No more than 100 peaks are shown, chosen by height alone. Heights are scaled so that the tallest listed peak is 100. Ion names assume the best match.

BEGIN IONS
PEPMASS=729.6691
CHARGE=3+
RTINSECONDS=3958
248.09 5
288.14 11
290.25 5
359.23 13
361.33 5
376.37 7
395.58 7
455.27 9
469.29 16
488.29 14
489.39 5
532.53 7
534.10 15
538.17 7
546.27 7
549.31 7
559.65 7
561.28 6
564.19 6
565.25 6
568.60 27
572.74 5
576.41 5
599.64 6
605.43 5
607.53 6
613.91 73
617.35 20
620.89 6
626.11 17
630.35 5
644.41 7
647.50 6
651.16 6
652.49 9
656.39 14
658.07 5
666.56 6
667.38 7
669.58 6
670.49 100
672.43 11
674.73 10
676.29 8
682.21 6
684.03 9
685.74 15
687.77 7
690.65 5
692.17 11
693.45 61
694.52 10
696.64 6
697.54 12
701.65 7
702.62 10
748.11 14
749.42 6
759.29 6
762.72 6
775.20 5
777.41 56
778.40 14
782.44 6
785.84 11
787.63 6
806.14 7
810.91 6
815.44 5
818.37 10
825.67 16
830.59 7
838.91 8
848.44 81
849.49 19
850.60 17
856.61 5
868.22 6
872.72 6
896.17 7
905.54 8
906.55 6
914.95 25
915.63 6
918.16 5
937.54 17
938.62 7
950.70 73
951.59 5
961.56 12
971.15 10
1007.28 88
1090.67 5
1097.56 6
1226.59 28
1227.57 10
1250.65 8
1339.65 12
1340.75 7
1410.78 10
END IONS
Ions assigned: y2 288.14, y3 359.23, b1 361.33, b6++ 469.29, y4 488.29, y4 isotope 489.39, b3-H2O 561.28, b8++ 613.91, y5 617.35, y10++ 626.11, b9++ 670.49, b4 693.45, b4 isotope 694.52, y12++ 748.11, y6 777.41, y6 isotope 778.40, b11++ 785.84, y7 848.44, y7 isotope 849.49, b13++ 914.95, b6 937.54, b6 isotope 938.62, b14++ 950.70, y8 961.56, b15++ 1007.28, y9 1090.67, b7 1097.56, b8 1226.59, b8 isotope 1227.57, y10 1250.65, b9 1339.65, b9 isotope 1340.75, b10 1410.78
Proposed peptide: [TMT6plex]-MSMNPFC[Carbamidomethyl]EIAC[Carbamidomethyl]EEAIR
Probability: 99%
Formula: C88[13C]4H148N23[15N]O29S4; Calculated monoisotopic mass: 2185.9831 Da; Share of listed intensity explained: 62%; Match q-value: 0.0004; Protein's organism: Pelagomonas calceolata; Precursor neutral mass: 2185.985 Da

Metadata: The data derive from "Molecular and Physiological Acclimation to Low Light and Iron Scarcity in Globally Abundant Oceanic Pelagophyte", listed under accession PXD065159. This one is from Pelagomonas calceolata. Conditions of this sample: strain: CCMP1756; material: cells; medium: Aquil synthetic seawater; mixed conditions: iron replete, deplete and resupply at high and low light, day and night, plus pooled reference; fraction: 9. Proteins were digested with trypsin. MS instrument: LTQ Orbitrap Velos | fragmentation: CID. Fragment tolerance: 0.5 m/z.